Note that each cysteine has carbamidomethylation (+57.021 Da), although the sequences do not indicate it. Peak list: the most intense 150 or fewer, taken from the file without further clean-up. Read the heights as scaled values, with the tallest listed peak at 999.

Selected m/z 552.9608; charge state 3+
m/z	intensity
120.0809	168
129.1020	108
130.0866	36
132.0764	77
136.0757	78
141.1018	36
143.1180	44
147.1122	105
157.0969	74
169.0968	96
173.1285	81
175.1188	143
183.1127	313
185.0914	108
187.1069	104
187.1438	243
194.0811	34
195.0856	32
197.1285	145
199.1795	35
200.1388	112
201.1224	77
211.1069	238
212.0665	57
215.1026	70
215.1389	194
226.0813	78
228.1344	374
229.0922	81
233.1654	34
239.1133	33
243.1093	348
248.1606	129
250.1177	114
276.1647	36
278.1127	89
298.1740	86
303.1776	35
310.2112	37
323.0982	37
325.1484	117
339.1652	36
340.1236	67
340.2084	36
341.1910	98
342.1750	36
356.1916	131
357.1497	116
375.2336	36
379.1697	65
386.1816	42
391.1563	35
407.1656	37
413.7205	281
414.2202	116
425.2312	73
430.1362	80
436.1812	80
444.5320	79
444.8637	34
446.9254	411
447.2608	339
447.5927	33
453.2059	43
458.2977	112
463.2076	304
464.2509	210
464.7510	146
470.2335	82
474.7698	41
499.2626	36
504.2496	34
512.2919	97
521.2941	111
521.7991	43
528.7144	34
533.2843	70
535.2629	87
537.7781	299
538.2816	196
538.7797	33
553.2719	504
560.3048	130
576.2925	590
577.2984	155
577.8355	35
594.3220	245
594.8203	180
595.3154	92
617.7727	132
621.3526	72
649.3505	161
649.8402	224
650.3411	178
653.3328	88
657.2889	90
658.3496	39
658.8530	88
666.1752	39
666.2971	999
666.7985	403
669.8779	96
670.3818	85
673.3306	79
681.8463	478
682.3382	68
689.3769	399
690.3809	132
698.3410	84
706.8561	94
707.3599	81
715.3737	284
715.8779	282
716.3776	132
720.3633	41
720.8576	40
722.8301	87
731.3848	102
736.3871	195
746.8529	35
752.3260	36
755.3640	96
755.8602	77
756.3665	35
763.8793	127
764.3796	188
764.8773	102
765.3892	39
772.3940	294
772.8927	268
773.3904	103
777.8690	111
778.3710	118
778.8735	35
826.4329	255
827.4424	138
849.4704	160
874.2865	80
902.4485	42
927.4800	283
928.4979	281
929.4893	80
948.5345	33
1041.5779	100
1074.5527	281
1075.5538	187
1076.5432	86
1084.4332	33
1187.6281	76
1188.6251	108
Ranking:
1. LNNQLFTHIICQR: confident
Chemical formula: C72H117N23O20S
Monoisotopic mass: 1655.8566 Da
Explained intensity: 45%
Backbone bonds with an ion: 12 of 12
Measured neutral mass: 1655.861 Da
Order taken from the database: none
Ions assigned: 175.1188 [y1], 303.1776 [y2], 463.2076 [y3], 576.2925 [y4], 689.3769 [y5], 826.4329 [y6], 413.7205 [y6++], 927.4800 [y7], 464.2509 [y7++], 1074.5527 [y8], 537.7781 [y8++], 1187.6281 [y9], 594.3220 [y9++], 658.3496 [y10++], 715.3737 [y11++], 772.3940 [y12++], 228.1344 [b2], 342.1750 [b3], 470.2335 [b4], 649.3505 [y10-H2O++], 649.8402 [y10-NH3++], 706.8561 [y11-NH3++], 763.8793 [y12-NH3++], 211.1069 [b2-NH3], 325.1484 [b3-NH3], 453.2059 [b4-NH3], 200.1388 [a2], 356.1916 [int. NQL], 357.1497 [int. NNQ], 386.1816 [int. FTH], 499.2626 [int. LFTH], 120.0809 [immonium F], 414.2202 [y6++ isotope], 464.7510 [y7++ isotope], 538.2816 [y8++ isotope], 538.7797 [y8++ 2nd isotope], 577.2984 [y4 isotope], 594.8203 [y9++ isotope], 650.3411 [y10-NH3++ isotope], 690.3809 [y5 isotope], 707.3599 [y11-NH3++ isotope], 715.8779 [y11++ isotope], 716.3776 [y11++ 2nd isotope], 764.3796 [y12-NH3++ isotope], 764.8773 [y12-NH3++ 2nd isotope], 772.8927 [y12++ isotope], 773.3904 [y12++ 2nd isotope], 827.4424 [y6 isotope], 1075.5538 [y8 isotope], 1188.6251 [y9 isotope]

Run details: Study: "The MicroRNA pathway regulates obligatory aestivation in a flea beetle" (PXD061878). Sample species: Psylliodes chrysocephalus. Protein digestion was performed with trypsin. Instrument and fragmentation method: Q Exactive, HCD.